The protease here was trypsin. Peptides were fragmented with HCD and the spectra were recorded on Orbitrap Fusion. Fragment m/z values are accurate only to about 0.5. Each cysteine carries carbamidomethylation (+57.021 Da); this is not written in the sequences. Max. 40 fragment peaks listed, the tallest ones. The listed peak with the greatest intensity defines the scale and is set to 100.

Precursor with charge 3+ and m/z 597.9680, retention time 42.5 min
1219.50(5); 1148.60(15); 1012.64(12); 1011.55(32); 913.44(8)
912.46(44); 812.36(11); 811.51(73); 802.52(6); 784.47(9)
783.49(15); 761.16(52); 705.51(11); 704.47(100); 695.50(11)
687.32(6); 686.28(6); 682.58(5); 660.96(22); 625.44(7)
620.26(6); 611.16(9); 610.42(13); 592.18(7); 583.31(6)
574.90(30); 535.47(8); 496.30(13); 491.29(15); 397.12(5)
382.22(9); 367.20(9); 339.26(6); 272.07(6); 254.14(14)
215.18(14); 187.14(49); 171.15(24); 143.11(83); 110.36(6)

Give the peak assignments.
  491.29 y4
  620.26 y5
  783.49 y6
  912.46 y7
  1011.55 y8
  1148.60 y9
  574.90 y9++
  1219.50 y10
  610.42 y10++
  660.96 y11++
  704.47 y12++
  761.16 y13++
  811.51 y14++
  171.15 b2
  695.50 y12-H2O++
  802.52 y14-H2O++
  254.14 b3-H2O
  367.20 b4-H2O
  382.22 b8-H2O++
  496.30 b10-H2O++
  143.11 a2
  592.18 parent-H2O+++
  784.47 y6 13C
  913.44 y7 13C
  1012.64 y8 13C

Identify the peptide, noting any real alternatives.
- GITISTAHVEYETTNR (very high, 99%)

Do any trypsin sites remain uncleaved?
Missed cleavages: none.

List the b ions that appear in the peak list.
b2.